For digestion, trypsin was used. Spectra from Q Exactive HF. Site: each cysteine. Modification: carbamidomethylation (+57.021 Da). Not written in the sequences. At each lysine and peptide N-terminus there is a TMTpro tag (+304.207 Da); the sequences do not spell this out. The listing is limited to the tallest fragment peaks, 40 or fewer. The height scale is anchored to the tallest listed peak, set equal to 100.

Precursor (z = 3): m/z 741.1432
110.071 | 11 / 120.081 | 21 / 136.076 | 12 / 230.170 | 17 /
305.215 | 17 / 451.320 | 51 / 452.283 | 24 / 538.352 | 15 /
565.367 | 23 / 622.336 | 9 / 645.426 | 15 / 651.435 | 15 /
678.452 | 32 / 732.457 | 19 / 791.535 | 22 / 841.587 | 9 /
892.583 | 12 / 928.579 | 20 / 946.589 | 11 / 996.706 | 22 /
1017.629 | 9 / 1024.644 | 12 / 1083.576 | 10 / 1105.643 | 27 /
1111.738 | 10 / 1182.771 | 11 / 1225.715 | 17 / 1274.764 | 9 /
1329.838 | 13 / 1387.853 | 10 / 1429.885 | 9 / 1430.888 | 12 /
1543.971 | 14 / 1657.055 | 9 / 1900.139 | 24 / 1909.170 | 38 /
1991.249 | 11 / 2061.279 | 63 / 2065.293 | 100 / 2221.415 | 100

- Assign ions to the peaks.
  120.08 is immonium F | 305.22 is cleaved tag | 451.32 is y1 | 452.28 is b1 | 565.37 is b2 | 678.45 is b3 | 732.46 is internal ADLK | 791.54 is b4 | 892.58 is b5 | 996.71 is y3 | 1111.74 is y4 | 1182.77 is y5 | 1225.72 is b8 | 1329.84 is y6 | 1430.89 is y7 | 1543.97 is y8 | 1657.06 is y9 | 2221.42 is parent

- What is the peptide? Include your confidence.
  FLLLTFADLKK
ID confidence: firm

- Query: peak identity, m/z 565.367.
  The peak at m/z 565.367 is b2: the first 2 residues (FL), charge 1+.